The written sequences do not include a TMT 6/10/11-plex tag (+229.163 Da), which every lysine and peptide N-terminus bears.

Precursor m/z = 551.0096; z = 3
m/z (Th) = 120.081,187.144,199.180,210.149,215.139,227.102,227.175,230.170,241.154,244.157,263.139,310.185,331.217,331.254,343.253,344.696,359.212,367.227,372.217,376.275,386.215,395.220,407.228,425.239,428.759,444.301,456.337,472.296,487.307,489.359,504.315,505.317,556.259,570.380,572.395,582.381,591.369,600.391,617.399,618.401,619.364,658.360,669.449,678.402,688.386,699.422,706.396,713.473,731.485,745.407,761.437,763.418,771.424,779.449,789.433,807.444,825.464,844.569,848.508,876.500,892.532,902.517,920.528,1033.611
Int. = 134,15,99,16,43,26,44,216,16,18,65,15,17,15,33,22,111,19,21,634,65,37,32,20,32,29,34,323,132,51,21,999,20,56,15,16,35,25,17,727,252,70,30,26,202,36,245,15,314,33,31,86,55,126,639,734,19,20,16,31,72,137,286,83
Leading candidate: ELFSTILLEK
Reliability: secure
Molecular formula: C72[13C]8H133N13[15N]2O21
Theoretical neutral mass: 1650.0010 Da
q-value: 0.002
Organism: Drosophila melanogaster
Neutral mass: 1650.007 Da
Order not shown by the fragments: none
Peak annotations: 376.275 y1 | 505.317 y2 | 618.401 y3 | 731.485 y4 | 844.569 y5 | 359.212 b1 | 472.296 b2 | 619.364 b3 | 706.396 b4 | 807.444 b5 | 920.528 b6 | 1033.611 b7 | 487.307 y2-H2O | 244.157 y2-H2O++ | 600.391 y3-H2O | 713.473 y4-H2O | 688.386 b4-H2O | 789.433 b5-H2O | 902.517 b6-H2O | 331.217 a1 | 444.301 a2 | 591.369 a3 | 678.402 a4 | 779.449 a5 | 892.532 a6 | 187.144 internal TI-CO | 199.180 internal IL-CO | 215.139 internal TI | 227.175 internal IL | 120.081 F immonium | 230.170 tag ion

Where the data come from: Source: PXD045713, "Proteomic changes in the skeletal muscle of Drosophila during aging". organism=Drosophila melanogaster. Sample details: run type: fraction series; strain: w1118; material: thorax (skeletal muscle), male; mixed conditions: age 1 week and 8 weeks; fraction: 7. Enzyme: trypsin. Instrument and fragmentation method: Orbitrap Fusion, HCD.